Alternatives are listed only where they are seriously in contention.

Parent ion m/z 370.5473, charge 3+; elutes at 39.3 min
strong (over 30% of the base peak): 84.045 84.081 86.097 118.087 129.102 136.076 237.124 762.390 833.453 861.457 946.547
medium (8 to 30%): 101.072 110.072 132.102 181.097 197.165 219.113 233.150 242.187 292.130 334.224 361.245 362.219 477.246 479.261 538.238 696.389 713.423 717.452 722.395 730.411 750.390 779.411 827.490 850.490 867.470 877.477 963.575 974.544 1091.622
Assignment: TYQKDIKTI
Conf.: very high
Theoretical neutral mass: 1108.6128 Da | Precursor mass error: +6.5 ppm | Cleavages seen: 4 of 8 | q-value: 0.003 | Protein match: Ankyrin repeat domain-containing protein 30B (ANKRD30B, Q9BXX2) | Organism: Homo sapiens | Precursor neutral mass: 1108.620 Da | Order taken from the database: T1-Q3, K4-I6
Peaks accounted for:
| m/z | ion |
|---|---|
| 84.08 | Imm-K-NH3 |
| 86.10 | Imm-L/I |
| 136.08 | Imm-Y |
| 237.12 | a2 |
| 84.05 | Imm-Q-NH3 |
| 233.15 | y2 |
| 132.10 | y1 |
| 101.07 | Imm-Q |
| 877.48 | b7 |
| 361.25 | y3 |
| 717.45 | y6 |

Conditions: Sample organism: Homo sapiens. The sample: extract: MHC class I immunoprecipitated peptides. Prep note: protease digestion skipped. Mass spectrometer used: orbitrap.